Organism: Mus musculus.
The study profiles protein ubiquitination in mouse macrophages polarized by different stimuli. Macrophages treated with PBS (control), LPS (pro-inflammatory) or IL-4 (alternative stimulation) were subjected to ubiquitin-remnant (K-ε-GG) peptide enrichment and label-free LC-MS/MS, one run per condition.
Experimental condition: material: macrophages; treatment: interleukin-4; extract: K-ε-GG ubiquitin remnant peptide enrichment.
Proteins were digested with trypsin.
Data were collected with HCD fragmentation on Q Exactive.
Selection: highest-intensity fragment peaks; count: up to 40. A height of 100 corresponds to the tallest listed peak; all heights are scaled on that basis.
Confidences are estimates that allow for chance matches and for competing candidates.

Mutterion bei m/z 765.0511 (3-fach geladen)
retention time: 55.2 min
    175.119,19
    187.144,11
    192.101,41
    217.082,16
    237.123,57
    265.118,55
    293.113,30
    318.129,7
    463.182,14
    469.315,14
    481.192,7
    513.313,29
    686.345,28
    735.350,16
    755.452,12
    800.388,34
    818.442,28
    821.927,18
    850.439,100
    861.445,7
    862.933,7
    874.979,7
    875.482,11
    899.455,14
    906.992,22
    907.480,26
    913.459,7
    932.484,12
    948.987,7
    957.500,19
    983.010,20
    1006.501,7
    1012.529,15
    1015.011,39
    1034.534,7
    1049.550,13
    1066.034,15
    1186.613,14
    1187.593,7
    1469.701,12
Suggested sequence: YTDTLGSIQQHFM(ox)K(gg)PLQR, confident
Mods: oxidation on M13 and a diglycine remnant of ubiquitin on K14
Formula: C100H157N29O31S
Precursor mass error: -0.3 ppm
Share of listed intensity explained: 58%
Cleavages seen: 10 of 17
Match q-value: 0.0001
Organism: Mus musculus
Observed mass: 2292.131 Da
Residues the ladder does not order: Y1-T2, S7-Q10, F12-M13, P15-Q17
Matched peaks:
    175.119,19 y1
    187.144,11 none
    192.101,41 none
    217.082,16 int TD
    237.123,57 a2
    265.118,55 b2
    293.113,30 none
    318.129,7 int TDT
    463.182,14 b4-H2O
    469.315,14 none
    481.192,7 b4
    513.313,29 y4
    686.345,28 none
    735.350,16 none
    755.452,12 y5
    800.388,34 none
    818.442,28 y13-CH4SO²⁺
    821.927,18 y12²⁺
    850.439,100 y13²⁺
    861.445,7 none
    862.933,7 none
    874.979,7 none
    875.482,11 none
    899.455,14 none
    906.992,22 none
    907.480,26 none
    913.459,7 none
    932.484,12 none
    948.987,7 y15-NH3²⁺
    957.500,19 y15²⁺
    983.010,20 y16-CH4SO²⁺
    1006.501,7 y16-NH3²⁺
    1012.529,15 none
    1015.011,39 y16²⁺
    1034.534,7 none
    1049.550,13 y7
    1066.034,15 none
    1186.613,14 y8
    1187.593,7 none
    1469.701,12 none